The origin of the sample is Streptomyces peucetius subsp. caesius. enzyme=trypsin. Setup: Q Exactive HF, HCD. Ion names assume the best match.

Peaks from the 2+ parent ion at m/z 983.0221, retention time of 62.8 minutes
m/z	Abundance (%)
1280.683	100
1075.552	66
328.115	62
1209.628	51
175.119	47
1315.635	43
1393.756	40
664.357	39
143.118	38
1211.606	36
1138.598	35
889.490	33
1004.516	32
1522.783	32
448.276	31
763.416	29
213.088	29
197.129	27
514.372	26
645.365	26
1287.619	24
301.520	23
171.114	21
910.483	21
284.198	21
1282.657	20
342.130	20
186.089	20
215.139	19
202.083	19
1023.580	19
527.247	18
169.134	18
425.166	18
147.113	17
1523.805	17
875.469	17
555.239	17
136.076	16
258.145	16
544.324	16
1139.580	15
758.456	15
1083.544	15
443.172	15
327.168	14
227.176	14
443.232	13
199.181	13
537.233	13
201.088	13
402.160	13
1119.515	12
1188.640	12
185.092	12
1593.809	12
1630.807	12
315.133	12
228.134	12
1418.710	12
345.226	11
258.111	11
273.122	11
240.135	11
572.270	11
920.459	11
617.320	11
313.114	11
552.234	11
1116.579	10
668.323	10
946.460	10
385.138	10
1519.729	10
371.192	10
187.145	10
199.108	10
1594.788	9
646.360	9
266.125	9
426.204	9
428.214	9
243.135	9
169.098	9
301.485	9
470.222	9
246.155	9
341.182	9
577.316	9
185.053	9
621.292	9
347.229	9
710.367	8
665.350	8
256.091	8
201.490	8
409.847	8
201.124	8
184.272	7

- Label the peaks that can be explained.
  147.11 [y1 +K]; 347.23 [y3 +TV]; 448.28 [y4 +T]; 577.32 [y5 +E]; 664.36 [y6 +S]; 763.42 [y7 +V]; 910.48 [y8 +F]; 1023.58 [y9 +L]; 1138.60 [y10 +D]; 1209.63 [y11 +A]; 1280.68 [y12 +A]; 1393.76 [y13 +I]; 1522.78 [y14 +E]; 1593.81 [y15 +A]; 171.11 [b2 +GL]; 258.15 [b3 +S]; 443.23 [b5 +NA]; 572.27 [b6 +E]; 240.14 [b3-H2O]; 426.20 [b5-NH3]; 555.24 [b6-NH3]; 668.32 [b7-NH3]; 143.12 [a2]; 258.11 [internal AAD]; 273.12 [internal SNA]; 315.13 [internal NAE]; 371.19 [internal IAAD]; 402.16 [internal SNAE]; 428.21 [internal NAEI]

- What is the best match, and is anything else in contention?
  GLSNAEIAADLFVSETTVK
Assignment confidence: strong, 90%

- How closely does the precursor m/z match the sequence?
  m/z calculated: 983.0124. Resulting error: +9.9 ppm.